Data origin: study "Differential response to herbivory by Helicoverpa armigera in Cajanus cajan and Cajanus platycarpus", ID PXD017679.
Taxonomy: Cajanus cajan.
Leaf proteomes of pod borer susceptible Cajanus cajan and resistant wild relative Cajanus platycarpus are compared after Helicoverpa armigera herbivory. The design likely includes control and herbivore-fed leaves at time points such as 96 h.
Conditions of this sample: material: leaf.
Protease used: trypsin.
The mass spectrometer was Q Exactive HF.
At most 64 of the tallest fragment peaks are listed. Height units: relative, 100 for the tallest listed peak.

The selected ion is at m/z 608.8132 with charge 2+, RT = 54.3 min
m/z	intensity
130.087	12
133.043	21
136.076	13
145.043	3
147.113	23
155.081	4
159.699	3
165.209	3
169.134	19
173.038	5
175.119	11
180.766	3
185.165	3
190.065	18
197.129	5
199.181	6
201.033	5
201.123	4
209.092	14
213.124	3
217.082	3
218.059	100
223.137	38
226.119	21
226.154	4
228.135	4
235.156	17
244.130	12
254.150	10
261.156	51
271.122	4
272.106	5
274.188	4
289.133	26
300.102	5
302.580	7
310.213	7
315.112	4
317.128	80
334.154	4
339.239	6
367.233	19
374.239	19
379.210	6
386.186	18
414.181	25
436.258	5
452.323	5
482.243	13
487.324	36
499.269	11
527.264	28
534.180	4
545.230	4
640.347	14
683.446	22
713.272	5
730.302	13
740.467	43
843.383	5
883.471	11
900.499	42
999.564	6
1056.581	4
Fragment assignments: 130.087 [y(1)-NH3], 133.043 [a(1)], 147.113 [y(1)], 155.081 [int. GP], 169.134 [int. PV-CO], 190.065 [a(2)], 197.129 [int. PV], 218.059 [b(2)], 228.135 [int. IN], 244.130 [y(2)-NH3], 254.150 [int. GPV], 261.156 [y(2)], 289.133 [a(3)], 310.213 [int. PVL], 315.112 [int. C[Carbamidomethyl]GP], 317.128 [b(3)], 367.233 [int. GPVL], 374.239 [y(3)], 414.181 [int. VC[Carbamidomethyl]GP], 487.324 [y(4)], 534.180 [b(5)], 683.446 [y(6)], 730.302 [b(7)], 740.467 [y(7)], 843.383 [b(8)], 883.471 [y(8)-NH3], 900.499 [y(8)], 999.564 [y(9)], 1056.581 [y(10)]
Interpretation: C[Carbamidomethyl]GVC[Carbamidomethyl]GPVLINK (prob. 99%)
Modifications: carbamidomethylation on C1 and carbamidomethylation on C4
Chemical formula: C51H89N15O15S2
Theoretical neutral mass: 1215.6104 Da
Protein match: Actin patches distal protein 1 (KK1_044709, A0A151QVX0)
Protein's organism: Cajanus cajan
Order not shown by the fragments: P6-V7